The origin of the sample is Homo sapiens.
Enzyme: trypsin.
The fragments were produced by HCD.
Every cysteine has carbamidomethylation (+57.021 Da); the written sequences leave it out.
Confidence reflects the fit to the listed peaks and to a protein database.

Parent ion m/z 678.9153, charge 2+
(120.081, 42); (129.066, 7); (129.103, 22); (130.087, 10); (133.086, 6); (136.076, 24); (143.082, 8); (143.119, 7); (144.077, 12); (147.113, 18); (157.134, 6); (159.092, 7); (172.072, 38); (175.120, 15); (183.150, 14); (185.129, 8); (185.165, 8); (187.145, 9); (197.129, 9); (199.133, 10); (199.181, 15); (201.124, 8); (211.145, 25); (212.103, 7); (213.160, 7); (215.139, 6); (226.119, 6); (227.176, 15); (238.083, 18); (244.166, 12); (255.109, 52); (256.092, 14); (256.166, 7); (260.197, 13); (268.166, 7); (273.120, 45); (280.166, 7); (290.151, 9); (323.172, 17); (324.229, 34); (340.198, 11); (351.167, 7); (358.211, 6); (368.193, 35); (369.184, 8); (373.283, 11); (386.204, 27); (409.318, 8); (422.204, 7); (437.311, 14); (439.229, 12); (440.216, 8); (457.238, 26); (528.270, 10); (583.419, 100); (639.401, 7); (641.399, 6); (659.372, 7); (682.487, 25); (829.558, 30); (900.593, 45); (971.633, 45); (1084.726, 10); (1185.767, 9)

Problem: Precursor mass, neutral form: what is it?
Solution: It is 1355.816 Da, since (m/z − 1.00728) × 2 gives that value.

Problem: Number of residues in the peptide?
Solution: Peptide length = 12 residues.

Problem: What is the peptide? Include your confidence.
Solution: [Carbamyl]-QTLAAFVPLLLK [very high]

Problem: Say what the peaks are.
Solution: 120.081 [immonium F], 129.103 [y1-H2O], 130.087 [y1-NH3], 143.082 [int AA], 144.077 [a1], 147.113 [y1], 157.134 [int LA-CO], 172.072 [b1], 183.150 [int PL-CO], 185.129 [int LA], 187.145 [int TL-CO], 197.129 [int VP], 199.181 [int LL-CO], 211.145 [int PL], 215.139 [int TL], 227.176 [int LL], 255.109 [b2-H2O], 256.092 [b2-NH3], 256.166 [int LAA], 260.197 [y2], 273.120 [b2], 290.151 [int AAF], 324.229 [int PLL], 358.211 [a3], 368.193 [b3-H2O], 373.283 [y3], 386.204 [b3], 437.311 [int PLLL], 439.229 [b4-H2O], 440.216 [b4-NH3], 457.238 [b4], 583.419 [y5], 682.487 [y6], 829.558 [y7], 900.593 [y8], 971.633 [y9], 1185.767 [y11]